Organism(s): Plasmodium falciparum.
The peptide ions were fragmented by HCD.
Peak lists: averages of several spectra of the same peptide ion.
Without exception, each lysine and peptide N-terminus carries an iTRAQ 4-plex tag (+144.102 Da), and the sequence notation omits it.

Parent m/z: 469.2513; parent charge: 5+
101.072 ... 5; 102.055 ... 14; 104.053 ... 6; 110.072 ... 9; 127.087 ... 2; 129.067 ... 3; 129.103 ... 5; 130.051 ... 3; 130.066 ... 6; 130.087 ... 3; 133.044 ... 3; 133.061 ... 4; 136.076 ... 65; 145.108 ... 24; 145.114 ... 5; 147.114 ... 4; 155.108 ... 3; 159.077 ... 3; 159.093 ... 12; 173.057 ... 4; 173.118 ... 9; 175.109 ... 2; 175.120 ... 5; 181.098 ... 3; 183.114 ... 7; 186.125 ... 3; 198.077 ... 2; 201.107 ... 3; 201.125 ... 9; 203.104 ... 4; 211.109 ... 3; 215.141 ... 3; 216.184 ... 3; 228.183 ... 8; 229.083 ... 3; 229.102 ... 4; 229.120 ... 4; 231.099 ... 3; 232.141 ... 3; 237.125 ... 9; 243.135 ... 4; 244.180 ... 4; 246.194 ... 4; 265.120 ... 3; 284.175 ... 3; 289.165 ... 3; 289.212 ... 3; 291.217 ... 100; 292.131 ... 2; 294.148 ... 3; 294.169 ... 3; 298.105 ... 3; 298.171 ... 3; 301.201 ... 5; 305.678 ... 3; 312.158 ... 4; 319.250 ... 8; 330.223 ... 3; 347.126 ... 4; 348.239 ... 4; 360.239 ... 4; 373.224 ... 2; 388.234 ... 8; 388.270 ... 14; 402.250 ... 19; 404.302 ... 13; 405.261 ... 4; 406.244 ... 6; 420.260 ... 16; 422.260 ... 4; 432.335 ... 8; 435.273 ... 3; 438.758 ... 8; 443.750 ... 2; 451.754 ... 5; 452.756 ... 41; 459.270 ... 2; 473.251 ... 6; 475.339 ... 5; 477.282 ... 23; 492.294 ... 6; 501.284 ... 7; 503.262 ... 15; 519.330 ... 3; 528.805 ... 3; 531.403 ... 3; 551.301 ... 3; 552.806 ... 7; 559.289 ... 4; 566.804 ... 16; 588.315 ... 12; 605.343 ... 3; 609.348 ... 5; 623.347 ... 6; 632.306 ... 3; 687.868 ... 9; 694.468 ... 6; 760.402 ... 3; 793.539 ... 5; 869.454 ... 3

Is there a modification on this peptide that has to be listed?
No modifications to list.

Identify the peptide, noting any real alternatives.
SGVDEKPMIEVTYQGEK (confident)

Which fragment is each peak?
101.072: Q immonium; 102.055: E immonium; 104.053: M immonium; 136.076: Y immonium; 145.108: intact tag; 183.114: int(VT-H2O); 201.107: int(PM-CO); 201.125: int(VT); 211.109: int(EV-H2O); 215.141: int(IE-CO); 229.102: int(PM); 229.120: int(EV); 232.141: b(1); 237.125: int(TY-CO); 243.135: int(IE); 265.120: int(TY); 289.165: b(2); 291.217: y(1); 292.131: int(YQ); 294.169: y(4)-H2O 2+; 360.239: a(3); 388.234: b(3); 402.250: y(2)-H2O; 420.260: y(2); 443.750: b(6)-H2O 2+; 452.756: b(6) 2+; 459.270: y(3)-H2O; 473.251: int(MIEV); 477.282: y(3); 501.284: b(7) 2+; 503.262: b(4); 566.804: b(8) 2+; 588.315: y(4)-NH3; 605.343: y(4); 623.347: b(9) 2+; 632.306: b(5); 687.868: b(10) 2+; 869.454: y(6)

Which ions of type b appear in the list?
b1, b2, b3, b4, b5, b6, b7, b8, b9 and b10.

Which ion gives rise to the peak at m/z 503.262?
The annotation at m/z 503.262 is b(4), which stands for the first 4 residues (SGVD), charge 1+.